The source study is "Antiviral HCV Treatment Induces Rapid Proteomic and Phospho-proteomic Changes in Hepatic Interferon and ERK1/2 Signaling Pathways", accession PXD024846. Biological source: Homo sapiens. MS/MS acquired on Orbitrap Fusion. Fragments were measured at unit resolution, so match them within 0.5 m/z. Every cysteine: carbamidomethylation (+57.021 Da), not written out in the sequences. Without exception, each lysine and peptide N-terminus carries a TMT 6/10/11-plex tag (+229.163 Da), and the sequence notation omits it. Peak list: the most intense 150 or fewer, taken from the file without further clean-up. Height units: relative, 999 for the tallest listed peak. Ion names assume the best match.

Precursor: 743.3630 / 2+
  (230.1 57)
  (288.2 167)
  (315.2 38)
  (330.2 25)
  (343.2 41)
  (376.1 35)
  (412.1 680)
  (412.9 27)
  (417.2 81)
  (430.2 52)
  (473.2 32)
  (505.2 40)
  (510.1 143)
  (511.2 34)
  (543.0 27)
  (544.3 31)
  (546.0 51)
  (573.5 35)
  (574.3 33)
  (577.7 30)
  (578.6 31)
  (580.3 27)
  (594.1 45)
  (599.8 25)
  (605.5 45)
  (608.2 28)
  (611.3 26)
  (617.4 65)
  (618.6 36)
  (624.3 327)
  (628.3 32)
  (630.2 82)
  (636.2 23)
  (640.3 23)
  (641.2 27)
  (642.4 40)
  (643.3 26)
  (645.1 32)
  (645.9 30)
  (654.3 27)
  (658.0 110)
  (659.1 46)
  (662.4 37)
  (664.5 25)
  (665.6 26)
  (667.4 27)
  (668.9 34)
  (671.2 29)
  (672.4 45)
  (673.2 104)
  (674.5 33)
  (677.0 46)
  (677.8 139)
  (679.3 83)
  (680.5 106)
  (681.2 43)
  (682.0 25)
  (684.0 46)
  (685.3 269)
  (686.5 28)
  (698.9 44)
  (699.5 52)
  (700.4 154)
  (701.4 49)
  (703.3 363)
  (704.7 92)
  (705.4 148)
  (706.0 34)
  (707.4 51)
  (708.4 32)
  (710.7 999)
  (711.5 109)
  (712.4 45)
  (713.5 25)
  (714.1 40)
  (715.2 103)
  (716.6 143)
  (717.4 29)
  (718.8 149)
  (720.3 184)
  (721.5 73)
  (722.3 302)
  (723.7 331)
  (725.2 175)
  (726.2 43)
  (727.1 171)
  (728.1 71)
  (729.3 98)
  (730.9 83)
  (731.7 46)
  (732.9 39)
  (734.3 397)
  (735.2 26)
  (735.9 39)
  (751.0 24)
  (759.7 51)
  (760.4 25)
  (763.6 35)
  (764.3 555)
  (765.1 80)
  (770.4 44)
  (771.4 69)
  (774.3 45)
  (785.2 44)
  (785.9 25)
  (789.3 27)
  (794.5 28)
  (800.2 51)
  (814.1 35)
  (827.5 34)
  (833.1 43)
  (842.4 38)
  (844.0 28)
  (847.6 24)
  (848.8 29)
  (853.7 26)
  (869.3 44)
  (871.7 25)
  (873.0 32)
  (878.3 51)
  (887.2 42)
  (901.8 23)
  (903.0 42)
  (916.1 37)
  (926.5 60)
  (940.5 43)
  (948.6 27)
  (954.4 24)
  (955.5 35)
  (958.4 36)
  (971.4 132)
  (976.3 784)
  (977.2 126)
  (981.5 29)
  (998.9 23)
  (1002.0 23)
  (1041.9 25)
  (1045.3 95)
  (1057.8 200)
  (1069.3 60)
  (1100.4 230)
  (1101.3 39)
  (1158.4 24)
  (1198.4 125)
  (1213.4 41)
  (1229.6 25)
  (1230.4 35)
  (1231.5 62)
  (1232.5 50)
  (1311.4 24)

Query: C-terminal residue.
R, that is, arginine.

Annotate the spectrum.
y2 +LR = 288.2; y3 +E = 417.2; y6 +FAE = 764.3; y8 +PD = 976.3; b1 +L = 343.2; b2 +S(+79.97) = 510.1; b4 +PD = 722.3; b5 +F = 869.3; b7 +AE = 1069.3; b8 +E = 1198.4; b9 +L = 1311.4; y8-H2O = 958.4; y9-H3PO4 = 1045.3; b2-H3PO4 = 412.1; b4-H3PO4 = 624.3; b5-H3PO4 = 771.4; b6-H3PO4 = 842.4; b7-H3PO4 = 971.4; b8-H3PO4 = 1100.4; a1 = 315.2; parent-H2O²⁺ = 734.3; b2+i = 511.2; y8+i = 977.2; b8-H3PO4+i = 1101.3

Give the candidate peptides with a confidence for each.
LS(+79.97)PDFAEELR, 99%

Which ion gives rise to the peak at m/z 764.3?
For m/z 764.3, the assignment is y6: the last 6 residues (FAEELR), charge 1+.